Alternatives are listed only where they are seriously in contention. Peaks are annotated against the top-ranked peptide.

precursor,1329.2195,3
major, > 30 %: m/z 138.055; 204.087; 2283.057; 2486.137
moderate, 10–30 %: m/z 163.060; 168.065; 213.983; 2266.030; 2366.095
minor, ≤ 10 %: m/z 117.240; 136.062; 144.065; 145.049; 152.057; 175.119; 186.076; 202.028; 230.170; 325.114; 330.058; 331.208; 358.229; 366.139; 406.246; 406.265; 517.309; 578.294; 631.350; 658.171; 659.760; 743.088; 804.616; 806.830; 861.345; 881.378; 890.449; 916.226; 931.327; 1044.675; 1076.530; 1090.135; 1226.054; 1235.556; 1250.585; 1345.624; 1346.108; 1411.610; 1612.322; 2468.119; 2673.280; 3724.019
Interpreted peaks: 175.119 is y1+ | 331.208 is y3+ | 517.309 is y5+ | 631.350 is y6+ | 890.449 is y8+ | 1076.530 is y9+ | 358.229 is b1+ | 138.055 is HexNAc fragment | 144.065 is HexNAc fragment | 168.065 is HexNAc-2H2O | 186.076 is HexNAc-H2O | 204.087 is HexNAc | 366.139 is HexHexNAc | 2283.057 is Y0+ | 2486.137 is Y1+ | 230.170 is whole tag
Sequences that fit:
#1 [+229.1629]-QC[+57.0215]N[+1702.5813]QTSVC[+57.0215]WC[+57.0215]VNSVGVR (90%)
Molecular formula: C154[13C]4H258N31[15N]O80S3 | Mass error: -0.1 ppm | Intensity explained: 67% | Backbone bonds with an ion: 7 of 16 | From protein: Tumor-associated calcium signal transducer 2 (TACSTD2, P09758) | Position in protein: 118-134 | Residues the ladder does not order: C2-C8, C10-V11, S13-V14, G15-V16

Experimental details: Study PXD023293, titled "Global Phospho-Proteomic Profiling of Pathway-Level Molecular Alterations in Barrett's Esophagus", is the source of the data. Sample species: Homo sapiens. Sample details: material: esophageal biopsy; multiplexed: Barrett's esophagus, paired adjacent normal and non-Barrett's control biopsies. Digestion was done with trypsin. Instrument used: Q Exactive HF-X. Charge deconvolution was applied to those fragments whose charge was readable.